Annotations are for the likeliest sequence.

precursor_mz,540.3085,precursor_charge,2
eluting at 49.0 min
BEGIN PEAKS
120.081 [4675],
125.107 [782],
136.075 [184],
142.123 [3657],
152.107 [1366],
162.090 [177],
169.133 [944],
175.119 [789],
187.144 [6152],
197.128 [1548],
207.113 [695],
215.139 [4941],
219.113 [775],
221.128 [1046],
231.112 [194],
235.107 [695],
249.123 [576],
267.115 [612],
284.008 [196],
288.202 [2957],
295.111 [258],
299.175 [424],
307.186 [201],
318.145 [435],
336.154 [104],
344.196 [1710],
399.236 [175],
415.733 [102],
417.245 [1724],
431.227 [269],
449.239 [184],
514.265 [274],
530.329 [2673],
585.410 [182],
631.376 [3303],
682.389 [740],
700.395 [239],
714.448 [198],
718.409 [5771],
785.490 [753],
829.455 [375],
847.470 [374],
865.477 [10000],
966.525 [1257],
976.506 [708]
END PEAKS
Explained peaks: 175.12 (y1) | 288.20 (y2) | 417.25 (y3) | 530.33 (y4) | 631.38 (y5) | 718.41 (y6) | 865.48 (y7) | 966.53 (y8) | 215.14 (b2) | 449.24 (b4) | 399.24 (y3-H2O) | 307.19 (y5-H2O 2+) | 700.40 (y6-H2O) | 847.47 (y7-H2O) | 197.13 (b2-H2O) | 344.20 (b3-H2O) | 431.23 (b4-H2O) | 187.14 (a2) | 207.11 (int FS-CO) | 221.13 (int TF-CO) | 231.11 (int TF-H2O) | 235.11 (int FS) | 249.12 (int TF) | 318.15 (int TFS-H2O) | 336.15 (int TFS) | 120.08 (imm F)
Proposed peptide: LTFSTLELR
Confidence: 0.99
Mods: none
Chemical formula: C49H82N12O15
Share of listed intensity explained: 81%
Neutral mass: 1078.602 Da
Residues whose order the peaks leave open: none

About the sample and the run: The sample was taken from Homo sapiens. Proteins were proteolysed with trypsin. Peptide fragmentation: HCD.